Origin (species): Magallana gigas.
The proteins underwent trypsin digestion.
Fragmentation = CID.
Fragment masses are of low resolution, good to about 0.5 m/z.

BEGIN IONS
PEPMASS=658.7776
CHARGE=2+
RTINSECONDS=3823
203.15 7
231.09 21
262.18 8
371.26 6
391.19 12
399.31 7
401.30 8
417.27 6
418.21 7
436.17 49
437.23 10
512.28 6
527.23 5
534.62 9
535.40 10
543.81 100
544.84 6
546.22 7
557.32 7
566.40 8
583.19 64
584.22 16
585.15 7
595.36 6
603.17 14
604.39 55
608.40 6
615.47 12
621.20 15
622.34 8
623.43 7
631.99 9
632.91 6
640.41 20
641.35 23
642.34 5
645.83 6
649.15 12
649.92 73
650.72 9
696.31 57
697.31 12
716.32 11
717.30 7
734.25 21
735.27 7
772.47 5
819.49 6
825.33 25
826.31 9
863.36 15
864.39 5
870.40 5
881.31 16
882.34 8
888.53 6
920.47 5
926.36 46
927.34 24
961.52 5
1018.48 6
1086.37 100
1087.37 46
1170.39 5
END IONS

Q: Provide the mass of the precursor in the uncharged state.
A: With 1.00728 as the proton mass, (m/z − 1.00728) × 2 = 1315.541 Da.

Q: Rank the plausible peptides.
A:
#1 TEC[Carbamidomethyl]TELFC[Propionamide]DK - 90%

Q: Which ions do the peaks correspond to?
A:
203.15: a2
231.09: b2
262.18: y2
391.19: b3
418.21: y3-H2O
436.17: y3
437.23: y3 13C
543.81: y8^2+
583.19: y4
584.22: y4 13C
603.17: b5-H2O
608.40: y9^2+
621.20: b5
622.34: b5 13C
649.92: precursor-H2O^2+
696.31: y5
697.31: y5 13C
716.32: b6-H2O
734.25: b6
735.27: b6 13C
825.33: y6
826.31: y6 13C
863.36: b7-H2O
864.39: b7-H2O 13C
881.31: b7
882.34: b7 13C
926.36: y7
927.34: y7 13C
1086.37: y8
1087.37: y8 13C
1170.39: b9